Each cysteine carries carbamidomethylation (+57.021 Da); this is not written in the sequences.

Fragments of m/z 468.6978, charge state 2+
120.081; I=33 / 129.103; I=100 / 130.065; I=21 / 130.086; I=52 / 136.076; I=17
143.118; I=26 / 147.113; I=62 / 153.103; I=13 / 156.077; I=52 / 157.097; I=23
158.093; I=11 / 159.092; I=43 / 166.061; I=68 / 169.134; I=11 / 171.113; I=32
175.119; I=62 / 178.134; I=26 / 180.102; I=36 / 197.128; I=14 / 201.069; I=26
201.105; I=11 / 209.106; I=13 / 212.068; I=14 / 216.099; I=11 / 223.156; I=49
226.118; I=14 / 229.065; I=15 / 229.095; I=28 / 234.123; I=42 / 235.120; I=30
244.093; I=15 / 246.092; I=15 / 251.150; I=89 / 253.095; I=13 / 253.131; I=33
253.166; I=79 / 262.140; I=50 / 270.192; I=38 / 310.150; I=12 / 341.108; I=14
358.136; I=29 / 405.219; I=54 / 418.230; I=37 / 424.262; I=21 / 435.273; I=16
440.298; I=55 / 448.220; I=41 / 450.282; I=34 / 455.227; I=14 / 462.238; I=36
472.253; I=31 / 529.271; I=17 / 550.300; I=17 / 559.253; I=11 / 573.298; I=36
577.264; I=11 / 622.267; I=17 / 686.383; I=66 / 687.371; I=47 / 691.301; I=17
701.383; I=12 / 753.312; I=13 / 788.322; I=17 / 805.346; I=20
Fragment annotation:
m/z 129.103: y1-18
m/z 130.086: y1-17
m/z 147.113: y1
m/z 159.092: Imm-W
m/z 229.065: b2-17
m/z 246.092: b2
m/z 262.140: y2
m/z 448.220: y3
m/z 559.253: y4-18
m/z 577.264: y4
m/z 691.301: y5
m/z 788.322: y6-17
m/z 805.346: y6
Peptide: MNNEWDK [99%]
Precursor mass error: +0.4 ppm | Matched intensity: 23% | Backbone bonds with an ion: 6 of 6 | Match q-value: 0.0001 | Protein: Class B acid phosphatase (aphA, B4ET41) | Residues: 105-111 | Stretches of unproven order: none

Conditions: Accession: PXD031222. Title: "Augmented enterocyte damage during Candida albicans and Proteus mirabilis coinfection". Species in the dataset: Candida albicans and Proteus mirabilis HI4320. Sample details: strain: HI4320; medium: KBM cell culture medium; treatment: none (unconditioned medium); time: 5 h. Cleaved with trypsin. Mass spectrometer: Q Exactive HF.